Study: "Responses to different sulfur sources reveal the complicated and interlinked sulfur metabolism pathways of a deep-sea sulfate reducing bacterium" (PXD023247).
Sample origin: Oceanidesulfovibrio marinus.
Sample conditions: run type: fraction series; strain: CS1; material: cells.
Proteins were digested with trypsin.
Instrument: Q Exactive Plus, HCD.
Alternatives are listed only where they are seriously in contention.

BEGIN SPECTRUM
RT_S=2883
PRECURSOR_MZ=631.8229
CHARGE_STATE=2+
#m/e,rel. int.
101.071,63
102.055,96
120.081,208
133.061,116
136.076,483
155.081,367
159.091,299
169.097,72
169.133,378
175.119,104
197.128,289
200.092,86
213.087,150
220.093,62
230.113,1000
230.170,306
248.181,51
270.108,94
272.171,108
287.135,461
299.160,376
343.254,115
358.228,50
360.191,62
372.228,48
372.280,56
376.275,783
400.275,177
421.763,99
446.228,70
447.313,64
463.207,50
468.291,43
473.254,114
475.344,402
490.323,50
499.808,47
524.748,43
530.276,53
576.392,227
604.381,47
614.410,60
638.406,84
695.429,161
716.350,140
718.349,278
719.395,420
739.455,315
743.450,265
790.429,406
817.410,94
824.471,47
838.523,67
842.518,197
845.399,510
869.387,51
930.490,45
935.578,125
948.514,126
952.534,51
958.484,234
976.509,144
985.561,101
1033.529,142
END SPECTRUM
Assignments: 120.081 is Imm-F | 133.061 is y1 | 159.091 is Imm-W | 213.087 is y2-NH3 | 230.113 is y2 | 230.170 is cleaved tag | 270.108 is y3-NH3 | 287.135 is y3 | 343.254 is b1 | 490.323 is b2 | 719.395 is b4 | 790.429 is b5 | 948.514 is a6 | 976.509 is b6 | 1033.529 is b7
Peptide: [+229.1629]-LFNDAWGPN (high, 99%)
Modifications: a TMT 6/10/11-plex tag on the N-terminus
Backbone bonds with an ion: 7 of 8
Precursor neutral mass: 1261.631 Da
Stretches of unproven order: N3-D4